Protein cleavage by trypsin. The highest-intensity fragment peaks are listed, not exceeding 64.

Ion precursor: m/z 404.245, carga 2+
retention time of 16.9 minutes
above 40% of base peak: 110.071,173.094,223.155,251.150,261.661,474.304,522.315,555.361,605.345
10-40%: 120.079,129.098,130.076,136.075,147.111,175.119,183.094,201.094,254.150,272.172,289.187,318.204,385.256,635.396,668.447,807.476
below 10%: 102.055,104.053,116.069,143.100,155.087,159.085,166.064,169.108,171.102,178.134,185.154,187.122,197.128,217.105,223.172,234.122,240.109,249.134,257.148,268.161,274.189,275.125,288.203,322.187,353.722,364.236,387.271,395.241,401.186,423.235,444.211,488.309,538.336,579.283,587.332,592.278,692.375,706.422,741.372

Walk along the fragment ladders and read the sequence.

The precursor appears at m/z 404.245 with charge 2+; its neutral mass is 806.475 Da.

The y series is read from the C-terminus and starts from water plus a proton (19.018):
y1 175.119: +156.101 = R
y2 272.172: +97.053 = P
y3 385.256: +113.084 = L/I
y4 522.315: +137.059 = H
y5 635.396: +113.081 = L/I
MH+ exceeds the last y ion by 172.09, corresponding to a gap that fits A + T (order open)

b ladder (N-terminus first), start = proton (1.007):
b2 173.094: +172.087 = a gap that fits A + T (order open)
b4 423.235: +250.141 = a gap that fits H + L/I (order open)
Whole peptide (MH+, less water) minus the last b ion: 366.24 = a stretch of undetermined residues

Combined: [gap 172.087]LHLPR. These steps give only the mass of each gap. Mass does not tell L from I, so L stands for either.

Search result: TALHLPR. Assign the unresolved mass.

TA weighs 172.085, for the gap of 172.087.
Whole peptide: calculated 806.476 Da, measured 806.475.

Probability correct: 99%
Interpreted peaks:
| m/z | ion |
|---|---|
| 110.071 | immonium H |
| 173.094 | b2 |
| 175.119 | y1 |
| 261.661 | y4²⁺ |
| 272.172 | y2 |
| 318.204 | y5²⁺ |
| 322.187 | int. ALH |
| 353.722 | y6²⁺ |
| 364.236 | int. LHL |
| 385.256 | y3 |
| 395.241 | parent-H2O²⁺ |
| 423.235 | b4 |
| 522.315 | y4 |
| 635.396 | y5 |